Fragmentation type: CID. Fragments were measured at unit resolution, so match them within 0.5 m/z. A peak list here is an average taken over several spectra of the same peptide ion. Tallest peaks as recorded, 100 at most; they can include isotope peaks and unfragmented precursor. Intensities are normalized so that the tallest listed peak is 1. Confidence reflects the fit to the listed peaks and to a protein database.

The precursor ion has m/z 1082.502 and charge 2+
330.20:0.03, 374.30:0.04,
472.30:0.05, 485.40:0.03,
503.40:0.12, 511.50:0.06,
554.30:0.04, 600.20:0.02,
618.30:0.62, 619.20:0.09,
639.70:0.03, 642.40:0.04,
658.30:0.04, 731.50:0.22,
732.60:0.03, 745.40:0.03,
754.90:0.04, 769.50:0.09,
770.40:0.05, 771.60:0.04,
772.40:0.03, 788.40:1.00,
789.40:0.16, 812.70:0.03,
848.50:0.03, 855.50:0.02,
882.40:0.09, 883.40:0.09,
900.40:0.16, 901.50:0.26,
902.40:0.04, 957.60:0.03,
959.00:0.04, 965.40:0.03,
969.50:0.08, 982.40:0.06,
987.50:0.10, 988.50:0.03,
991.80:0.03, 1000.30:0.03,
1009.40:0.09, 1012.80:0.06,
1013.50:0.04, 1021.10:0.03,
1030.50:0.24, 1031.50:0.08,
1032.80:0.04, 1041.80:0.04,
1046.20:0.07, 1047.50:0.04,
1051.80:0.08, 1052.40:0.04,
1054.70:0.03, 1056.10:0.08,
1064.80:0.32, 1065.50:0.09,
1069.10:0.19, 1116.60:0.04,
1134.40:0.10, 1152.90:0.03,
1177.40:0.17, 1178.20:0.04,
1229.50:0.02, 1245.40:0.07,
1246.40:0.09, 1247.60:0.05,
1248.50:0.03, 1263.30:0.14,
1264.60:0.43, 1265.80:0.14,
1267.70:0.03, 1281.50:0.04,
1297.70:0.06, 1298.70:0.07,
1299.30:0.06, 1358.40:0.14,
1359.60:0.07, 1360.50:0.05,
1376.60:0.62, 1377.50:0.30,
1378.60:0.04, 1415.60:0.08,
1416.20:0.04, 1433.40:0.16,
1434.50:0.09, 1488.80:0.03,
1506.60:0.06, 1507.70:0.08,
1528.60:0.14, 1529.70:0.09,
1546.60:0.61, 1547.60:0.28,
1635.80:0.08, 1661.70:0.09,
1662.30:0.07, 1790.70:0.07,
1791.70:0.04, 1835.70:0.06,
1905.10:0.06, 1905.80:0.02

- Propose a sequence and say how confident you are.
  EAQEAEELSM[Oxidation]ELGLDENLK [0.99]

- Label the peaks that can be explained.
  y(3) (374.30) | y(4) (503.40) | y(5)-18 (600.20) | y(5) (618.30) | y(5) iso1 (619.20) | b(6) (658.30) | y(6) (731.50) | y(6) iso1 (732.60) | y(7) (788.40) | y(7) iso1 (789.40) | b(8)-18 (882.40) | b(8) (900.40) | y(8) (901.50) | y(8) iso1 (902.40) | b(9)-18 (969.50) | y(17)^2 (982.40) | b(9) (987.50) | b(9) iso1 (988.50) | y(9)-17 (1013.50) | y(9) (1030.50) | y(9) iso1 (1031.50) | b(10) (1134.40) | y(10) (1177.40) | b(11)-18 (1245.40) | b(11)-17 (1246.40) | y(11) (1264.60) | b(12) (1376.60) | b(12) iso1 (1377.50) | b(13)-18 (1415.60) | y(13)-18 (1488.80) | b(14)-18 (1528.60) | b(14) (1546.60) | b(14) iso1 (1547.60) | y(14) (1635.80) | b(15) (1661.70) | b(16) (1790.70) | b(16) iso1 (1791.70)

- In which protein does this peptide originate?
  Uncharacterized J domain-containing protein SPAC1071.09c (SPAC1071.09c, Q9UTQ5), residues 184 to 202.

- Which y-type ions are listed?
  y3, y4, y5, y6, y7, y8, y9, y10, y11, y14 and y17.

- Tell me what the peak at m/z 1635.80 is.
  m/z 1635.80 = y(14); the last 14 residues (EELSMELGLDENLK), charge 1+.

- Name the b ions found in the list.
  b6, b8, b9, b10, b12, b14, b15 and b16.